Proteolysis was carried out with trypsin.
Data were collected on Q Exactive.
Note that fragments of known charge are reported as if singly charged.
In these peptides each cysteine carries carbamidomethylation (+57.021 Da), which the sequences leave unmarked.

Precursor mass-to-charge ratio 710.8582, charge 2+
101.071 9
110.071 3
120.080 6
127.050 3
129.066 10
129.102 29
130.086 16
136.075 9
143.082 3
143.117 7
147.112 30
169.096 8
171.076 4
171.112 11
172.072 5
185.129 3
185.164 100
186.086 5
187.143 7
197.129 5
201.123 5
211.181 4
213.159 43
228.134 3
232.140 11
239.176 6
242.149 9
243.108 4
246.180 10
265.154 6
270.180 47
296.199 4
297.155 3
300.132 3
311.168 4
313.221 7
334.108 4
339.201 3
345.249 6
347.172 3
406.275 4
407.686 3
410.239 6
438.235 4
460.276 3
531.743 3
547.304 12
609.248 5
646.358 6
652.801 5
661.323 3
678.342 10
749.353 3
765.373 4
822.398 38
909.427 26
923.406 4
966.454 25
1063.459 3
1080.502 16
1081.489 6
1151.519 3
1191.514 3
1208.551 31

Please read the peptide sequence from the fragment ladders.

The precursor at m/z 710.8582, charge 2+, has a neutral mass of 1419.702 Da.

With water plus a proton (19.018) as the starting point, the y ladder from the C-terminus reads:
y1 147.112: +128.094 = K
y2 246.180: +99.068 = V
y3 345.249: +99.069 = V
y4 460.276: +115.027 = D
y5 547.304: +87.028 = S
y6 678.342: +131.038 = M
y7 765.373: +87.031 = S
y8 822.398: +57.025 = G
y9 909.427: +87.029 = S
y10 966.454: +57.027 = G
y11 1080.502: +114.048 = N
y12 1151.519: +71.017 = A
y13 1208.551: +57.032 = G
Last y ion to MH+: 212.16 = tentatively L/I + V, order unknown

The b ions, taken from the N-terminus, build up from a proton (1.007):
b2 213.159: +212.152 = tentatively L/I + V, order unknown
b3 270.180: +57.021 = G

What the steps support is [gap 212.152]GANGSGSMSDVVK; they leave the rest open.

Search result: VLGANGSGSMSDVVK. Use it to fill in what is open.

212.152 = VL (calculated 212.152)
Calculated mass 1419.703 Da; observed 1419.702 Da.

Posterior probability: 99%
Assignments: 101.071 (internal-GA-CO) | 129.066 (internal-GA) | 129.102 (y1-H2O) | 130.086 (y1-NH3) | 143.117 (internal-LG-CO) | 147.112 (y1) | 171.112 (internal-LG) | 172.072 (internal-NG) | 185.164 (a2) | 186.086 (internal-AN) | 213.159 (b2) | 242.149 (internal-LGA) | 243.108 (internal-GAN) | 246.180 (y2) | 270.180 (b3) | 334.108 (internal-MSD) | 345.249 (y3) | 438.235 (b5-NH3) | 460.276 (y4) | 531.743 (y11-H2O^2+) | 547.304 (y5) | 652.801 (y14-NH3^2+) | 661.323 (y14^2+) | 678.342 (y6) | 765.373 (y7) | 822.398 (y8) | 909.427 (y9) | 966.454 (y10) | 1063.459 (y11-NH3) | 1080.502 (y11) | 1151.519 (y12) | 1191.514 (y13-NH3) | 1208.551 (y13)